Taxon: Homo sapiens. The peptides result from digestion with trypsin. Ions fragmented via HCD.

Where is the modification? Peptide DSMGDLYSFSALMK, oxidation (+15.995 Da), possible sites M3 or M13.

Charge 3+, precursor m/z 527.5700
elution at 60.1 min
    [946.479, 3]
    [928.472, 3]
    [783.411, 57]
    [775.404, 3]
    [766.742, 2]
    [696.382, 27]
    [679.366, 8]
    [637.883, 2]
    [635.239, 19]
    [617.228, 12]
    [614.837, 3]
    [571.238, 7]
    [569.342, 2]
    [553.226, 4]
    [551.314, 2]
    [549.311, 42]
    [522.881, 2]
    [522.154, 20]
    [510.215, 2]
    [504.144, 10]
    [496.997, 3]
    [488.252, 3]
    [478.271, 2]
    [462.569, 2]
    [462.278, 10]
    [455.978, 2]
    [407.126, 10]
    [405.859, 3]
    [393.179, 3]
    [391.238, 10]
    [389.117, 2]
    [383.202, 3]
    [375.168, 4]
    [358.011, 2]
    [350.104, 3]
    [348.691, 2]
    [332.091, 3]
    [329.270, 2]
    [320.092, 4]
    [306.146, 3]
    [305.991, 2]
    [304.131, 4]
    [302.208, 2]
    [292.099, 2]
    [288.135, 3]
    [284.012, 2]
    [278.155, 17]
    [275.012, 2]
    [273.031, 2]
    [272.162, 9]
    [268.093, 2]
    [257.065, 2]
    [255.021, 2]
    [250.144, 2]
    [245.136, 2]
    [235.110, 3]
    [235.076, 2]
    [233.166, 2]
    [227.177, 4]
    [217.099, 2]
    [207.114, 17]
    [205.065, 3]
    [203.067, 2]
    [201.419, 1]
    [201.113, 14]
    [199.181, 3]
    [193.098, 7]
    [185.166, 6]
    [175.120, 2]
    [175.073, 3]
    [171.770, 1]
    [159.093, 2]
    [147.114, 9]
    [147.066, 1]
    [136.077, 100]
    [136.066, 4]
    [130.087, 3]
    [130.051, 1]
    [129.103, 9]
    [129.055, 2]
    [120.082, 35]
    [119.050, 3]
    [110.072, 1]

The site that agrees with y5 at 549.311, y6 at 696.382 and y7 at 783.411 is M3 and not M13. M3 bears the modification, and the peptide is DSM(ox)GDLYSFSALMK.

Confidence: probable
Peak labels:
Imm-F: 120.082
y1-H2O: 129.103
y1-NH3: 130.087
Imm-Y: 136.077
y1: 147.114
a2: 175.073
b2: 203.067
internal-M(ox)G: 205.065
internal-SF-CO: 207.114
internal-SF-H2O: 217.099
internal-SM(ox): 235.076
internal-SF: 235.110
internal-SAL: 272.162
y2: 278.155
internal-FSA-H2O: 288.135
internal-SM(ox)G: 292.099
internal-FSA: 306.146
internal-M(ox)GD: 320.092
b3-H2O: 332.091
y6^2: 348.691
b3: 350.104
y7-H2O^2: 383.202
b4-H2O: 389.117
y3: 391.238
internal-SFSA: 393.179
b4: 407.126
y4: 462.278
b5-H2O: 504.144
b5: 522.154
y5: 549.311
b6-CH4SO: 571.238
b6-H2O: 617.228
b6: 635.239
y6: 696.382
y7: 783.411
y8-H2O: 928.472
y8: 946.479